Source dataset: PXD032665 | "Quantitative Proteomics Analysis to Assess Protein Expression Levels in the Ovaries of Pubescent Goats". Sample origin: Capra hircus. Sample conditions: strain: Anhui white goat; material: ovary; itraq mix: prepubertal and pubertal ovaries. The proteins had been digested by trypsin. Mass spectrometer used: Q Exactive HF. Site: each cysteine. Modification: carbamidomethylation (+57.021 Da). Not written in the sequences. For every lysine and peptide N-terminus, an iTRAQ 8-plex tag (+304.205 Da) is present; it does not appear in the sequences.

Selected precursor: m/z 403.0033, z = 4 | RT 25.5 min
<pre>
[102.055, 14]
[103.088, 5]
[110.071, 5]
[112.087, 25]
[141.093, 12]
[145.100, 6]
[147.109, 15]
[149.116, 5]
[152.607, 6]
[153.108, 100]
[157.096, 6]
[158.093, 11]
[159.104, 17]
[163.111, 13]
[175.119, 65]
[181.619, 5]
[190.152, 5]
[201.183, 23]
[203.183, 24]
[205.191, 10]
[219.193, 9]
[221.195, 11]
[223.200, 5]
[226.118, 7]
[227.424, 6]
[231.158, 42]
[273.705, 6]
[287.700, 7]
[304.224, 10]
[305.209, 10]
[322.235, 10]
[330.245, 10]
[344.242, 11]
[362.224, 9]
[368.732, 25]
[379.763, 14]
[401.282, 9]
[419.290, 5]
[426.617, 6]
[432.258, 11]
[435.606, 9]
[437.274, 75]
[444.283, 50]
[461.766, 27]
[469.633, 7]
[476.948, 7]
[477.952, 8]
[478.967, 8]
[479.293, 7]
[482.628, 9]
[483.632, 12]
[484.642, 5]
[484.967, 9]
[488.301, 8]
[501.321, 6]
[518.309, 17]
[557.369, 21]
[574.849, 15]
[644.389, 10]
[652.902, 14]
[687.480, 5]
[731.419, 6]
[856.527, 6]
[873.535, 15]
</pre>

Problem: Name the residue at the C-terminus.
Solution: That is arginine (R).

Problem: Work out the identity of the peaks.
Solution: 175.119 y1 | 368.732 y3++ | 461.766 y5++ | 518.309 y6++ | 574.849 y7++ | 231.158 b1++ | 287.700 b2++ | 687.480 b3 | 344.242 b3++ | 379.763 b4++ | 873.535 b5 | 437.274 b5++ | 478.967 b7+++ | 158.093 y1-NH3 | 557.369 b2-NH3 | 856.527 b5-NH3 | 102.055 Imm-E | 112.087 Imm-R-NH3 | 305.209 whole tag

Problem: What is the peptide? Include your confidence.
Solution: RLLADKER [very strong, 99%]

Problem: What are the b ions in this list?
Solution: b1, b2, b3, b4, b5 and b7.